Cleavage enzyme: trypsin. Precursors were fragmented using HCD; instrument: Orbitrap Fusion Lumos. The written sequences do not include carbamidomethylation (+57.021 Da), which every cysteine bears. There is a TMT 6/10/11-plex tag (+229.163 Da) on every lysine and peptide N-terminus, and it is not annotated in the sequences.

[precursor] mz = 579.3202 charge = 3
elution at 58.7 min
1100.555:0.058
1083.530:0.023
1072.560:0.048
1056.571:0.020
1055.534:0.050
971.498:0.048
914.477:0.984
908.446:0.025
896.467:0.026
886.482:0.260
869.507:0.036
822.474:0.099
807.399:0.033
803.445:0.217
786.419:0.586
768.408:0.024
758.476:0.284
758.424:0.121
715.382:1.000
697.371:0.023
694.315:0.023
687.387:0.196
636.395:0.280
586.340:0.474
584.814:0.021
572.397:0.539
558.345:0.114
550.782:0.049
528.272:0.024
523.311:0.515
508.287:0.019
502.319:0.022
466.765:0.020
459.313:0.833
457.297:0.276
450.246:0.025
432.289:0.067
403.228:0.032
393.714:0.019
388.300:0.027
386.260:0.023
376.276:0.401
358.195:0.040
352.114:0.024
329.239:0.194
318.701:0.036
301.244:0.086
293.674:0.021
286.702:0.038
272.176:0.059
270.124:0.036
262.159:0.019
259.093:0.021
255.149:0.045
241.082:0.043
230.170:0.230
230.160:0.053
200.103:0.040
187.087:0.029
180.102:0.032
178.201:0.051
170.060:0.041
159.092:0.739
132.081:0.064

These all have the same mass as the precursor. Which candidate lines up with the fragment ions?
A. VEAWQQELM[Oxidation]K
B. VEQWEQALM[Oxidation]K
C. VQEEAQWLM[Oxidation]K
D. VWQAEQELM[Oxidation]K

Option C.

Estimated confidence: confident
Matched peaks: immonium W 159.092, int AQ 200.103, y2-CH4SO 2+ 230.160, whole tag 230.170, int EE-H2O 241.082, int EE 259.093, y2 2+ 262.159, y3-CH4SO 2+ 286.702, a1 301.244, y3 2+ 318.701, b1 329.239, y1 376.276, y4-NH3 2+ 403.228, b2 457.297, y2-CH4SO 459.313, y2 523.311, a3 558.345, y3-CH4SO 572.397, b3 586.340, y3 636.395, a4 687.387, b4-H2O 697.371, b4 715.382, a5 758.424, y4-CH4SO 758.476, b5-H2O 768.408, b5 786.419, y4 822.474, a6 886.482, b6-H2O 896.467, b6 914.477, a7 1072.560, b7-NH3 1083.530, b7 1100.555